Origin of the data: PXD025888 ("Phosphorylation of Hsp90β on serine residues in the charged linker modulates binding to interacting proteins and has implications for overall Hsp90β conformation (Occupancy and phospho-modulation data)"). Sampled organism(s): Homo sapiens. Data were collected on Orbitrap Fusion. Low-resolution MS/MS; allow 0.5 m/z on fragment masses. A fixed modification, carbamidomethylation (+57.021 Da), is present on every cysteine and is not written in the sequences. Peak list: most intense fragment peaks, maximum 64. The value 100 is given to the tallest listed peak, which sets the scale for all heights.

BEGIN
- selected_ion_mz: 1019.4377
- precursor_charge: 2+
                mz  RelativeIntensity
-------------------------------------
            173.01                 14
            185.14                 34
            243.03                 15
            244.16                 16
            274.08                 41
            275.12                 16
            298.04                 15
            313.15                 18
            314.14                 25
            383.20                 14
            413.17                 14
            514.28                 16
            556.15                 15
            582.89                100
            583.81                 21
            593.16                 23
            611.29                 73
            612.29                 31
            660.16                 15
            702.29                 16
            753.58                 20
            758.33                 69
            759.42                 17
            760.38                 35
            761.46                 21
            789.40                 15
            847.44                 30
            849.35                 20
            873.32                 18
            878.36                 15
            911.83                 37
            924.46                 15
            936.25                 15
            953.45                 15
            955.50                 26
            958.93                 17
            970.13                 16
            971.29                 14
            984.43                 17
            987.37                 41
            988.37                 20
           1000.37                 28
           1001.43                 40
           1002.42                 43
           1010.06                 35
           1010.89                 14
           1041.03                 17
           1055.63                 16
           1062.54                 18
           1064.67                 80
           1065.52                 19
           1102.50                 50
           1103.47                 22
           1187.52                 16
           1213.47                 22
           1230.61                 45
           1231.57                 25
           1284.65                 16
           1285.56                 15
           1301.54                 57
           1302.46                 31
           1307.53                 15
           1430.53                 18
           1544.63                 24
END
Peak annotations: 185.14: y1 | 314.14: y2 | 413.17: y3 | 514.28: y4 | 611.29: y5 | 758.33: y6 | 873.32: y7 | 987.37: y8 | 1102.50: y9 | 1230.61: y10 | 1301.54: y11 | 1430.53: y12 | 1544.63: y13 | 936.25: b9 | 1213.47: y10-17 | 1010.06: parent-18^2+ | 612.29: y5 13C | 759.42: y6 13C | 988.37: y8 13C | 1103.47: y9 13C | 1231.57: y10 13C | 1302.46: y11 13C
Top hit: YGDGTNEAQDNDFPTVER[+10.0083]
Certainty: near certain
Formula: C78[13C]6H122N20[15N]4O35
Monoisotopic mass: 2036.8587 Da
Precursor mass error: +1.0 ppm
Bonds covered: 13 of 17
Source protein: Up-regulator of cell proliferation (URGCP, Q8TCY9)
Location: 53-70